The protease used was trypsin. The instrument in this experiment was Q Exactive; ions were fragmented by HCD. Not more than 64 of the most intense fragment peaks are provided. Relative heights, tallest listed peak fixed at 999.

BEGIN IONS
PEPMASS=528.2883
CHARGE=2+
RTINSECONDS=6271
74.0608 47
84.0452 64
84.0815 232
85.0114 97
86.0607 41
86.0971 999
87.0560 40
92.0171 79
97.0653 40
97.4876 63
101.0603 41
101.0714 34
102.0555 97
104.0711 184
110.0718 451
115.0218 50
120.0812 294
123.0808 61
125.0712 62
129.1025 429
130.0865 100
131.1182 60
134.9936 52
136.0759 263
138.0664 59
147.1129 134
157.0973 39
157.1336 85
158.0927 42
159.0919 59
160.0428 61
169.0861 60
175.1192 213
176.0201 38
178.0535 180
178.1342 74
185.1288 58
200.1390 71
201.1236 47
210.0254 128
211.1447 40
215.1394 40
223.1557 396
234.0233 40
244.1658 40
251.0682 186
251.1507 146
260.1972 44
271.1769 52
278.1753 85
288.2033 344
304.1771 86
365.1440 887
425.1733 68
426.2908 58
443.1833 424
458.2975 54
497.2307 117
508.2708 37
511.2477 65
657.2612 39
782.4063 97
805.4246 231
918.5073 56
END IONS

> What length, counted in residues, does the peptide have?
The peptide has 9 residues.

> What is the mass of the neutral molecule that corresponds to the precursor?
Neutral mass = 2 × (m/z − 1.00728) = 1054.562 Da.

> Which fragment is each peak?
175.1192,y1 +R
288.2033,y2 +L
805.4246,y7
918.5073,y8 +I
251.1507,b2 +HI
158.0927,y1-NH3
271.1769,y2-NH3
304.1771,b3-H2O
223.1557,a2
86.0971,L/I immonium
110.0718,H immonium

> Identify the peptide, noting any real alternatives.
HIAIMSDLR
Chance of being right: 90%